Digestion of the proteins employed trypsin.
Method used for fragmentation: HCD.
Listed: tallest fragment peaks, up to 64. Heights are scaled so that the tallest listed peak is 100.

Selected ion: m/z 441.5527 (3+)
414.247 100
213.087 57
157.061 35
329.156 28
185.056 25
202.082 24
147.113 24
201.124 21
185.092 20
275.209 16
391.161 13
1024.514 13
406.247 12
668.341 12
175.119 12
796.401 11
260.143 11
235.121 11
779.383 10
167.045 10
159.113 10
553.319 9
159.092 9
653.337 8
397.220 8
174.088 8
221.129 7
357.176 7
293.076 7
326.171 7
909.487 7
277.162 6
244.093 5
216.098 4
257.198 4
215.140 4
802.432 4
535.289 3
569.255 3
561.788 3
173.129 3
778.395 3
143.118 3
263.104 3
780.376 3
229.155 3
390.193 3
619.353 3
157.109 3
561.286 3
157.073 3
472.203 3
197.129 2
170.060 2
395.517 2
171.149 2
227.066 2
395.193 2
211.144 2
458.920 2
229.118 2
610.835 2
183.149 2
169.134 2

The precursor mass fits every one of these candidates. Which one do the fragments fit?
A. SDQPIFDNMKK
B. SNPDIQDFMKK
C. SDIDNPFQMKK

Answer: B
Tally of matched b and y ions: 3 for A, 11 for B and 3 for C.

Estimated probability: 99%
Peak assignments:
m/z 147.113: y1+
m/z 174.088: a2+
m/z 185.056: b2-NH3+
m/z 202.082: b2+
m/z 257.198: y2-H2O+
m/z 275.209: y2+
m/z 277.162: y4++
m/z 326.171: int PDI
m/z 357.176: int DIQ
m/z 390.193: y6-NH3++
m/z 391.161: int QDF
m/z 406.247: y3+
m/z 472.203: int DIQD
m/z 553.319: y4+
m/z 561.286: y9++
m/z 561.788: y9++ M+1
m/z 569.255: int PDIQD
m/z 668.341: y5+
m/z 778.395: y6-H2O+
m/z 779.383: y6-NH3+
m/z 796.401: y6+
m/z 909.487: y7+
m/z 1024.514: y8+